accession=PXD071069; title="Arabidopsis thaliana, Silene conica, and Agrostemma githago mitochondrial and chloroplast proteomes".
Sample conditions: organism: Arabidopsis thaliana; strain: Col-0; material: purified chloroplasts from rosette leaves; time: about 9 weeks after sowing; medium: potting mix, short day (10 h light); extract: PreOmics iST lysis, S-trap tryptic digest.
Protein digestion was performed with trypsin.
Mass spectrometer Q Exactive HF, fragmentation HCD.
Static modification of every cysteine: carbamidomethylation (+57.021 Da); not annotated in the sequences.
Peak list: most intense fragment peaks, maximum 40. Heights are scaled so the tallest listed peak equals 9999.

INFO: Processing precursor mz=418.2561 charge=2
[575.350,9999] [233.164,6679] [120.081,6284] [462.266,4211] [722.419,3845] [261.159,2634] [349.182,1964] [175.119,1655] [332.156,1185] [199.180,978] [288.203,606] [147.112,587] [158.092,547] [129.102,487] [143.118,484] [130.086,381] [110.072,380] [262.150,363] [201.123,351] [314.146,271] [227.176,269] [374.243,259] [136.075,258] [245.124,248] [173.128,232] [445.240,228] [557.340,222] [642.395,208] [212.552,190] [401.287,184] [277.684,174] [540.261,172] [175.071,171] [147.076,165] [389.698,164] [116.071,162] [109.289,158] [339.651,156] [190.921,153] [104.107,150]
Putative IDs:
- IFLISSR, 99%
Modifications: none | Molecular formula: C39H66N10O10 | Theoretical neutral mass: 834.4963 Da | Precursor error: +1.6 ppm | Intensity explained: 89% | Neutral mass: 834.498 Da | Residues whose order the peaks leave open: none
Annotation: y1 175.119, y2 262.150, y3 349.182, y4 462.266, y5 575.350, y6 722.419, b2 261.159, b3 374.243, y1-NH3 158.092, y2-NH3 245.124, y3-NH3 332.156, y4-NH3 445.240, y5-H2O 557.340, a2 233.164, internal SS-CO 147.076, internal IS-CO 173.128, internal SS 175.071, internal LI-CO 199.180, internal IS 201.123, internal LI 227.176, imm F 120.081